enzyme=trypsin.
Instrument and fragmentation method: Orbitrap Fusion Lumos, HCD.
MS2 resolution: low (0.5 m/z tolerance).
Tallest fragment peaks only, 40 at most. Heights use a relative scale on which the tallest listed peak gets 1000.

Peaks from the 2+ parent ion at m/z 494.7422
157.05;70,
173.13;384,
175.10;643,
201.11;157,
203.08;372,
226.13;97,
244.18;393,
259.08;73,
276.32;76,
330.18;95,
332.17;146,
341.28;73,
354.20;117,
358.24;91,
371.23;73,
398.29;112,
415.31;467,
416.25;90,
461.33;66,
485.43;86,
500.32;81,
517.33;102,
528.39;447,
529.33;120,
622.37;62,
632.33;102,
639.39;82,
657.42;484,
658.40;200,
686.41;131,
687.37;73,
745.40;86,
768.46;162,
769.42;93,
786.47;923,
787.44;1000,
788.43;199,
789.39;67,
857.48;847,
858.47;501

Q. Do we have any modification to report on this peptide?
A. No modification to report.

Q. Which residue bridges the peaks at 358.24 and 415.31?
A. Peak-to-peak difference 57.07; matches glycine (G), residue mass 57.02.

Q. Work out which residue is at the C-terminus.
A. K (lysine).

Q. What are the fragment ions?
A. 244.18 [y2], 358.24 [y3], 415.31 [y4], 528.39 [y5], 657.42 [y6], 786.47 [y7], 857.48 [y8], 203.08 [b2], 332.17 [b3], 461.33 [b4], 745.40 [b7], 226.13 [y2-H2O], 341.28 [y3-NH3], 398.29 [y4-NH3], 639.39 [y6-H2O], 768.46 [y7-H2O], 175.10 [a2], 416.25 [y4 isotope], 529.33 [y5 isotope], 658.40 [y6 isotope], 858.47 [y8 isotope]

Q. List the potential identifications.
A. MAEELGNPK
Assignment confidence: very high, 99%

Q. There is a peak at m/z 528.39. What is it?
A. Peak m/z 528.39 -> y5: the last 5 residues (LGNPK), charge 1+.

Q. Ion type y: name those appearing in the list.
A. y2, y3, y4, y5, y6, y7 and y8.